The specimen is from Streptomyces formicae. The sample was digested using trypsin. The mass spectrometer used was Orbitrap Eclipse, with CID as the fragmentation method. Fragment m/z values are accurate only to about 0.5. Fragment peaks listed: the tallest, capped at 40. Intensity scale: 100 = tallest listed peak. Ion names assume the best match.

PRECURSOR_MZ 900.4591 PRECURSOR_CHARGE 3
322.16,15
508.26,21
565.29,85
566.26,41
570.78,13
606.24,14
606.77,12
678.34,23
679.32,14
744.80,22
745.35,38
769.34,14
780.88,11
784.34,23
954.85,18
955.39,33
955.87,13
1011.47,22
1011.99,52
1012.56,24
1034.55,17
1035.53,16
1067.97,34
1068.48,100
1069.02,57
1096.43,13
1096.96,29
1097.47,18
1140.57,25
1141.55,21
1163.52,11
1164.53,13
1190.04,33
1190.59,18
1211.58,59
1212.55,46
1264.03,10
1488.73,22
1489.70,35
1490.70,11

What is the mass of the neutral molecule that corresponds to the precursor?
Subtract 1.00728 from the m/z and multiply the result by 3: 2698.355 Da.

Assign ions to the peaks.
322.16: y2 | 508.26: y3 | 565.29: y4 | 678.34: y5 | 1034.55: y9 | 1163.52: y10 | 1488.73: y13 | 745.35: y13++ | 780.88: y14++ | 784.34: b4 | 1140.57: b8 | 570.78: b8++ | 1211.58: b9 | 769.34: b12++ | 955.39: b16++ | 1011.99: b17++ | 1068.48: b18++ | 1096.96: b19++ | 1190.04: b20++ | 566.26: y4 isotope | 1141.55: b8 isotope | 1212.55: b9 isotope

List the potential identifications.
  (tmtpro)-TSYQLGGEAPDIEGDALIGWFR (prob. 0.99)

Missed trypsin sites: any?
No, none.

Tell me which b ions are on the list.
b4, b8, b9, b12, b16, b17, b18, b19 and b20.

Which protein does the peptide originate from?
Mycothiol-dependent maleylpyruvate isomerase metal-binding domain-containing protein (KY5_0860, A0A291Q2Y7), residues 64 to 85.

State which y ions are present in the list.
y2, y3, y4, y5, y9, y10, y13 and y14.